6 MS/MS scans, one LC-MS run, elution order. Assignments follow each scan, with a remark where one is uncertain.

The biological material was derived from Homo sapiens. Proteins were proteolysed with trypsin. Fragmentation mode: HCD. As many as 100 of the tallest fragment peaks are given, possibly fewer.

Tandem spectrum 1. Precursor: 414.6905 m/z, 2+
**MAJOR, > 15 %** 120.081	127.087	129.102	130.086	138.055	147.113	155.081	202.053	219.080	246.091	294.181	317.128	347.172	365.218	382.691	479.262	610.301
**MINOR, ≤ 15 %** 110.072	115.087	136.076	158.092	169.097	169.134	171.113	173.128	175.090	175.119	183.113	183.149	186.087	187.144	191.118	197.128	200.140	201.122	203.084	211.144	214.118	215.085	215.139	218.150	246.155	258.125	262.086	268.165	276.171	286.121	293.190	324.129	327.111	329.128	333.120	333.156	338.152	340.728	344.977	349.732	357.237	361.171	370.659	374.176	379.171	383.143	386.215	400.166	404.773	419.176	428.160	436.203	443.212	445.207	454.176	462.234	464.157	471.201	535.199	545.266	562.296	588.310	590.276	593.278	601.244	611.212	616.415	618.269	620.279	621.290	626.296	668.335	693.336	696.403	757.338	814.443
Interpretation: AM[+15.9949]MNAFK
Chance of being right: 99%
Formula: C35H57N9O10S2
Share of listed intensity explained: 53%
Cleavages seen: 6 of 6
Measured neutral mass: 827.366 Da
Identified fragments: y_1+ (147.113), y_2+ (294.181), y_3+ (365.218), y_4+ (479.262), y_5+ (610.301), y_6+ (757.338), y_6++ (379.171), b_2+ (219.080), b_5+ (535.199), y_1-H2O+ (129.102), y_1-NH3+ (130.086), y_2-H2O+ (276.171), y_4-NH3+ (462.234), y_5-NH3+ (593.278), y_6-CH4SO+ (693.336), y_6-CH4SO++ (347.172), y_6-NH3++ (370.659), b_2-CH4SO+ (155.081), b_3-CH4SO+ (286.121), b_4-CH4SO+ (400.166), b_5-CH4SO+ (471.201), b_6-CH4SO+ (618.269), parent-CH4SO++ (382.691), MNA internal (317.128), NAF internal (333.156), imm(F) (120.081)

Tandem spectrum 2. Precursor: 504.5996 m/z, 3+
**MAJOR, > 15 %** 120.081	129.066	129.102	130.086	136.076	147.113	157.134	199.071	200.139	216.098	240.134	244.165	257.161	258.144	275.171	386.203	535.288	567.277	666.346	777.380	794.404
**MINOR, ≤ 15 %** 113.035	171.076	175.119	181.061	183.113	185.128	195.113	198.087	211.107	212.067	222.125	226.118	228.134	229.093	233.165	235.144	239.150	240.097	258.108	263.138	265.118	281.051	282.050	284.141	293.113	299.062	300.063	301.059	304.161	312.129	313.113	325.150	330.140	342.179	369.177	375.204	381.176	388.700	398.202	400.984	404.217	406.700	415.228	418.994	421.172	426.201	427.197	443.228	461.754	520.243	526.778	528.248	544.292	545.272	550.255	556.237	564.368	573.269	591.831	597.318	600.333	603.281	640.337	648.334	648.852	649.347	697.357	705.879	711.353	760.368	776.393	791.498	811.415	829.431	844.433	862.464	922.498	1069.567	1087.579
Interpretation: TNNLFKQVYEQK
Chance of being right: 99%
Formula: C68H106N18O21
Share of listed intensity explained: 69%
Cleavages seen: 11 of 11
Measured neutral mass: 1510.777 Da
Identified fragments: y_1+ (147.113), y_2+ (275.171), y_3+ (404.217), y_4+ (567.277), y_4++ (284.141), y_5+ (666.346), y_6+ (794.404), y_7+ (922.498), y_7++ (461.754), y_8+ (1069.567), y_8++ (535.288), y_9++ (591.831), y_10++ (648.852), y_11++ (705.879), b_2+ (216.098), b_3+ (330.140), b_4+ (443.228), y_1-H2O+ (129.102), y_1-NH3+ (130.086), y_2-H2O+ (257.161), y_2-NH3+ (258.144), y_3-H2O+ (386.203), y_4-NH3+ (550.255), y_5-H2O+ (648.334), y_6-H2O+ (776.393), y_6-NH3+ (777.380), y_6-H2O++ (388.700), y_8-NH3++ (526.778), y_10-NH3++ (640.337), y_11-NH3++ (697.357), b_2-H2O+ (198.087), b_2-NH3+ (199.071), b_3-H2O+ (312.129), b_3-NH3+ (313.113), b_4-NH3+ (426.201), b_5-NH3+ (573.269), a_4+ (415.228), NL-CO internal (200.139), NL internal (228.134), NN internal (229.093), VY-CO internal (235.144), EQ-H2O internal (240.097), EQ internal (258.108), VY internal (263.138), YE-CO internal (265.118), YE internal (293.113), NNL internal (342.179), NLF internal (375.204), YEQ internal (421.172), QVYE internal (520.243), imm(F) (120.081), imm(Y) (136.076)

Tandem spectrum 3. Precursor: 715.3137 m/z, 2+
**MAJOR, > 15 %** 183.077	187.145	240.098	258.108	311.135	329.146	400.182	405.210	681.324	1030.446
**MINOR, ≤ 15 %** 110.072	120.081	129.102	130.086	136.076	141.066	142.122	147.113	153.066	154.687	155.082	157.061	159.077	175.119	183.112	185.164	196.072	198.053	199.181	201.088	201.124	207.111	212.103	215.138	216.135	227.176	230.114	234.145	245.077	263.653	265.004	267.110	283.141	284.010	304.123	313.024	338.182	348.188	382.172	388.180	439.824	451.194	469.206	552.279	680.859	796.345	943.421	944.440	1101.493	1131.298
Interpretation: [+42.0106]-GTGAASFDEFGNSK
Chance of being right: 99%
Formula: C61H88N16O24
Share of listed intensity explained: 79%
Cleavages seen: 12 of 13
Measured neutral mass: 1428.613 Da
Identified fragments: y_1+ (147.113), y_2+ (234.145), y_3+ (348.188), y_4+ (405.210), y_5+ (552.279), y_6+ (681.324), y_7+ (796.345), y_8+ (943.421), y_9+ (1030.446), y_10+ (1101.493), b_2+ (201.088), b_3+ (258.108), b_4+ (329.146), b_5+ (400.182), y_1-H2O+ (129.102), y_1-NH3+ (130.086), y_2-H2O+ (216.135), y_4-NH3+ (388.180), b_2-H2O+ (183.077), b_3-H2O+ (240.098), b_4-H2O+ (311.135), b_5-H2O+ (382.172), b_6-H2O+ (469.206), a_3+ (230.114), TG-H2O internal (141.066), TG internal (159.077), DE internal (245.077), imm(F) (120.081)

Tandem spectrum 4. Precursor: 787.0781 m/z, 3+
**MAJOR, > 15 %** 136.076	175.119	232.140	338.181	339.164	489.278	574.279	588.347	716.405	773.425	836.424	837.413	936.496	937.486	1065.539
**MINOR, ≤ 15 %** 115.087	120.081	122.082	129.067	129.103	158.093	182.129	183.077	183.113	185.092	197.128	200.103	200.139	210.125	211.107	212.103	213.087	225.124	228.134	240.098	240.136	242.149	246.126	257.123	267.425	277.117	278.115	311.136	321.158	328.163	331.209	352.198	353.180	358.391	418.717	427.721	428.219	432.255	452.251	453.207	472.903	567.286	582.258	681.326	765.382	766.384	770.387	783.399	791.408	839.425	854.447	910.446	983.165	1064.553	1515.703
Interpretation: QVQLDAQAAQQLQYGGAVGTVGR at M+1
Chance of being right: 90%
Formula: C100H164N32O34
Share of listed intensity explained: 66%
Cleavages seen: 12 of 22
Measured neutral mass: 2358.212 Da (M+1 peak)
Identified fragments: y_1+ (175.119), y_2+ (232.140), y_3+ (331.209), y_4+ (432.255), y_5+ (489.278), y_6+ (588.347), y_8+ (716.405), y_9+ (773.425), y_10+ (936.496), y_11+ (1064.553), b_2+ (228.134), b_7+ (783.399), y_1-NH3+ (158.093), b_2-H2O+ (210.125), b_2-NH3+ (211.107), b_3-H2O+ (338.181), b_3-NH3+ (339.164), b_4-NH3+ (452.251), b_7-H2O+ (765.382), b_8-H2O+ (836.424), b_8-NH3+ (837.413), a_2+ (200.139), GA internal (129.067), AQ internal (200.103), QL internal (242.149), QQ internal (257.123), YGG internal (278.115), AQQ internal (328.163), imm(Y) (136.076), b_7-H2O+ iso1 (766.384)

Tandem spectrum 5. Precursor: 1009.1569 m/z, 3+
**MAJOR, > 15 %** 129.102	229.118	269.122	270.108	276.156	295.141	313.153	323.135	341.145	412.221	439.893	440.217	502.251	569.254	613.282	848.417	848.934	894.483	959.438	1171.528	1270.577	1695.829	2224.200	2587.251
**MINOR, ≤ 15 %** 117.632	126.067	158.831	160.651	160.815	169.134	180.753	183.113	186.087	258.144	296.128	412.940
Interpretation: QGTAVEVEAESLDPTVKPVDVGGDEPEEK at M+1
Chance of being right: 60%
Other contenders: something unlisted 40%
Measured neutral mass: 3024.449 Da (M+1 peak)
Identified fragments: y_2+ (276.156), y_4+ (502.251), y_9+ (959.438), y_12+ (1270.577), y_16+ (1695.829), y_16++ (848.417), b_2+ (186.087), y_1-H2O+ (129.102), y_2-H2O+ (258.144), y_5-H2O+ (613.282), b_3-H2O+ (269.122), b_3-NH3+ (270.108), b_4-NH3+ (341.145), b_5-NH3+ (440.217), b_6-NH3+ (569.254), VE internal (229.118)

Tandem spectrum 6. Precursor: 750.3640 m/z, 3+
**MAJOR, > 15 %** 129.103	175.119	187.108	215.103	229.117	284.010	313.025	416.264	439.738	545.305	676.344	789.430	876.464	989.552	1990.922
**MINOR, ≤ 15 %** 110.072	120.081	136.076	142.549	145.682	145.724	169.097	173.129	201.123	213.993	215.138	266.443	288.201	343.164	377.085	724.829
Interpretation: DVVENGETADQTLSLMEQLR at M+1
Chance of being right: 90%
Formula: C92H154N26O37S
Share of listed intensity explained: 62%
Cleavages seen: 9 of 19
Measured neutral mass: 2248.070 Da (M+1 peak)
Identified fragments: y_1+ (175.119), y_2+ (288.201), y_3+ (416.264), y_4+ (545.305), y_5+ (676.344), y_6+ (789.430), y_7+ (876.464), y_8+ (989.552), b_2+ (215.103), a_2+ (187.108), LS-CO internal (173.129), LS internal (201.123), TL internal (215.138), VE internal (229.117), VEN internal (343.164)